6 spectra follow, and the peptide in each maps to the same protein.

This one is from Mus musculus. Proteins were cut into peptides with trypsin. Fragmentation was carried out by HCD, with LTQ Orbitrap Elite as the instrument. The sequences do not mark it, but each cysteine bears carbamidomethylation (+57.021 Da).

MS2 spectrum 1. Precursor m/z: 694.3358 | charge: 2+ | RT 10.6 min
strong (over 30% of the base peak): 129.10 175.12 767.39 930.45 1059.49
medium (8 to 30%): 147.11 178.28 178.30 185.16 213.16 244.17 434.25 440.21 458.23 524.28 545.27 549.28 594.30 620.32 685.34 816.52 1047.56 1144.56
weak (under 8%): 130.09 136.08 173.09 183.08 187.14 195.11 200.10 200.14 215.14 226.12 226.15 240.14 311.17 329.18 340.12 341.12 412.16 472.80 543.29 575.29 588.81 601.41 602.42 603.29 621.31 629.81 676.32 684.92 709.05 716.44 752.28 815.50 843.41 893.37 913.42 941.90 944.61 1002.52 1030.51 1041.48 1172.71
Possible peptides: {"EAKEYFADMKR": "99%"}
Assignments:
- 175.12: y1
- 434.25: y3
- 549.28: y4
- 620.32: y5
- 767.39: y6
- 930.45: y7
- 1059.49: y8
- 594.30: y9^2
- 629.81: y10^2
- 329.18: b3
- 458.23: b4
- 913.42: y7-NH3
- 1041.48: y8-H2O
- 183.08: b2-H2O
- 311.17: b3-H2O
- 440.21: b4-H2O
- 173.09: a2
- 685.34: p-H2O^2
- 200.14: int. AK
- 136.08: imm(Y)

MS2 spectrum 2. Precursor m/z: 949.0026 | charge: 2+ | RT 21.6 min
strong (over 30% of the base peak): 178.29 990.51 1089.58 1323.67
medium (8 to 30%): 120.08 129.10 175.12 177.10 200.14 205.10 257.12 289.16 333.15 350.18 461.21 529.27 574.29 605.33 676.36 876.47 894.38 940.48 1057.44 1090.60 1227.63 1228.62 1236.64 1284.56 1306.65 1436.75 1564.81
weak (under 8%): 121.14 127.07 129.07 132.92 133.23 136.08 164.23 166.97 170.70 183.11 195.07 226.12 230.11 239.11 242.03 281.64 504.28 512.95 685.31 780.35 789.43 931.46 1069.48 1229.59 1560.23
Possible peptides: {"GFQQISFVNSIATSKGGR": "99%"}
Assignments:
- 175.12: y1
- 289.16: y3
- 504.28: y5
- 605.33: y6
- 676.36: y7
- 876.47: y9
- 990.51: y10
- 1089.58: y11
- 1236.64: y12
- 1323.67: y13
- 1436.75: y14
- 1564.81: y15
- 205.10: b2
- 333.15: b3
- 461.21: b4
- 574.29: b5
- 1306.65: y13-NH3
- 177.10: a2
- 940.48: p-NH3^2
- 120.08: imm(F)

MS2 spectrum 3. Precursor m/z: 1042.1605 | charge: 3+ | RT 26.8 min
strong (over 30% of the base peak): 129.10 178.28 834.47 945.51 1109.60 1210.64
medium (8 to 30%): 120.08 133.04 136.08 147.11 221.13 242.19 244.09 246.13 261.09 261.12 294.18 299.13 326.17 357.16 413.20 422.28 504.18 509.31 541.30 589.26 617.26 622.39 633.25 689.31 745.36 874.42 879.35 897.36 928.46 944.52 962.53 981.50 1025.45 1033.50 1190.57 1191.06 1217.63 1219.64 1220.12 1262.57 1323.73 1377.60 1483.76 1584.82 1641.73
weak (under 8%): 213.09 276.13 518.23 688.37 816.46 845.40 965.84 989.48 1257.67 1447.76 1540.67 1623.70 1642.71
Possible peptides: {"AGDMELKPFSGEDYTCITFQPDLSKFK": "99%"}
Assignments:
- 147.11: y1
- 294.18: y2
- 422.28: y3
- 509.31: y4
- 622.39: y5
- 834.47: y7
- 962.53: y8
- 1109.60: y9
- 1210.64: y10
- 1323.73: y11
- 1483.76: y12
- 1584.82: y13
- 1190.57: y20^2
- 244.09: b3
- 504.18: b5
- 617.26: b6
- 745.36: b7
- 989.48: b9
- 1262.57: b12
- 1377.60: b13
- 689.31: b13^2
- 1540.67: b14
- 1641.73: b15
- 129.10: y1-H2O
- 816.46: y7-H2O
- 944.52: y8-H2O
- 945.51: y8-NH3
- 1623.70: b15-H2O
- 589.26: a6
- 213.09: int. PD
- 242.19: int. LK
- 261.09: int. ME
- 276.13: int. FQ
- 326.17: int. PDL
- 413.20: int. PDLS
- 518.23: int. PFSGE
- 541.30: int. PDLSK
- 633.25: int. PFSGED
- 688.37: int. PDLSKF
- 120.08: imm(F)
- 133.04: imm(C(cam))
- 136.08: imm(Y)
- 1191.06: y20^2 isotope

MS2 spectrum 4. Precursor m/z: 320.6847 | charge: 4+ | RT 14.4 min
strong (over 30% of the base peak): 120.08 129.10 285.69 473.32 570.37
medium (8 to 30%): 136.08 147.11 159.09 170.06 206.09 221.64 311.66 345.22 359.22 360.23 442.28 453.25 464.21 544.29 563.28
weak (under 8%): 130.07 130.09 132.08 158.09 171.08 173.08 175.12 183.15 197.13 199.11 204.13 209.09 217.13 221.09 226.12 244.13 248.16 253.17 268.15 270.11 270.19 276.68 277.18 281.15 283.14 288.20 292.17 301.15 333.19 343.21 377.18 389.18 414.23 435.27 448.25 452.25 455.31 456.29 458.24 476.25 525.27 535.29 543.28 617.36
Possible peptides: {"DKYGVFPLRGK": "99%"}
Assignments:
- 147.11: y1
- 204.13: y2
- 360.23: y3
- 473.32: y4
- 570.37: y5
- 285.69: y5^2
- 359.22: y6^2
- 244.13: b2
- 464.21: b4
- 563.28: b5
- 129.10: y1-H2O
- 130.09: y1-NH3
- 343.21: y3-NH3
- 455.31: y4-H2O
- 456.29: y4-NH3
- 277.18: y5-NH3^2
- 226.12: b2-H2O
- 389.18: b3-H2O
- 535.29: a5
- 221.09: int. YG
- 270.19: int. LR
- 120.08: imm(F)
- 136.08: imm(Y)

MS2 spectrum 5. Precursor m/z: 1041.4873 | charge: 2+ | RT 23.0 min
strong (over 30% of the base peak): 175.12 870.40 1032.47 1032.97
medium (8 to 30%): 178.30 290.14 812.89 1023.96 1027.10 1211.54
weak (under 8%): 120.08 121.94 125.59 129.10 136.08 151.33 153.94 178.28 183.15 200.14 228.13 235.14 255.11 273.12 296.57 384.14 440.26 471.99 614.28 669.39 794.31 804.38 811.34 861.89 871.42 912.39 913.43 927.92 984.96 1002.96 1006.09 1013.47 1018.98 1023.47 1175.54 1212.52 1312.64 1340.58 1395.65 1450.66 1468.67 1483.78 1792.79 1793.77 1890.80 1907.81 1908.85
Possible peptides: {"QVDDRKEWLTNFMEDR": "99%"}
Assignments:
- 175.12: y1
- 290.14: y2
- 811.34: y6
- 912.39: y7
- 1211.54: y9
- 1340.58: y10
- 1468.67: y11
- 812.89: y12^2
- 870.40: y13^2
- 927.92: y14^2
- 228.13: b2
- 614.28: b5
- 871.42: b7
- 273.12: y2-NH3
- 794.31: y6-NH3
- 1450.66: y11-H2O
- 804.38: y12-NH3^2
- 861.89: y13-NH3^2
- 1890.80: b15-NH3
- 200.14: a2
- 1032.47: p-H2O^2
- 1032.97: p-NH3^2
- 120.08: imm(F)

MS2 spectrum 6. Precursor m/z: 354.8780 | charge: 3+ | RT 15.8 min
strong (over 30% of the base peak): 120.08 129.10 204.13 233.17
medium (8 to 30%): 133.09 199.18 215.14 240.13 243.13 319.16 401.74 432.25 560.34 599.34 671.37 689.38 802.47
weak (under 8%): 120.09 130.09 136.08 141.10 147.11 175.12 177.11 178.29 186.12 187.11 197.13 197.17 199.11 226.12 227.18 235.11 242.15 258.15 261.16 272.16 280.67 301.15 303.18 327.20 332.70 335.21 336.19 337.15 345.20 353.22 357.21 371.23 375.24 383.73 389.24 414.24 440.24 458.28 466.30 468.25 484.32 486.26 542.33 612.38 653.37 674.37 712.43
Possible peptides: {"FILEKIDGK": "99%"}
Assignments:
- 147.11: y1
- 204.13: y2
- 319.16: y3
- 432.25: y4
- 560.34: y5
- 280.67: y5^2
- 689.38: y6
- 345.20: y6^2
- 802.47: y7
- 401.74: y7^2
- 458.28: y8^2
- 261.16: b2
- 129.10: y1-H2O
- 130.09: y1-NH3
- 186.12: y2-H2O
- 187.11: y2-NH3
- 301.15: y3-H2O
- 414.24: y4-H2O
- 542.33: y5-H2O
- 272.16: y5-NH3^2
- 671.37: y6-H2O
- 336.19: y6-H2O^2
- 233.17: a2
- 199.18: int. IL-CO
- 215.14: int. LE-CO
- 227.18: int. IL
- 240.13: int. EK-H2O
- 243.13: int. LE
- 258.15: int. EK
- 353.22: int. LEK-H2O
- 357.21: int. KID
- 371.23: int. LEK
- 486.26: int. EKID
- 120.08: imm(F)

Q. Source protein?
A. DNA topoisomerase 2-alpha (Top2a, Q01320).